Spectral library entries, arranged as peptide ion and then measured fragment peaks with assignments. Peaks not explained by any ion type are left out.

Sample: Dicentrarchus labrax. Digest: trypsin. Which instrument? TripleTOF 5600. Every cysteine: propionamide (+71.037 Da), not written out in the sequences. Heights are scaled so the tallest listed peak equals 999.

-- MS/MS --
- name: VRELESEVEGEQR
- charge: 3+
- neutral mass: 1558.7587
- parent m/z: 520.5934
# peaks
843.420 [999] "b7+"
618.285 [975] "y5+"
489.243 [668] "y4+"
717.352 [275] "y6+"
627.340 [223] "b5+"
942.484 [205] "b8+"
536.272 [141] "b9++"
714.366 [141] "b6+"
600.271 [136] "y5-H2O+"
359.185 [118] "y6++"
815.421 [118] "a7+"
413.204 [106] "b7-H2O++"
498.298 [106] "b4+"
422.215 [95] "b7++"
303.177 [83] "y2+"
471.749 [82] "b8++"
846.398 [59] "y7+"
1071.545 [47] "b9+"
229.116 [35] "int. EV"
924.486 [35] "b8-H2O+"
Probability: 99%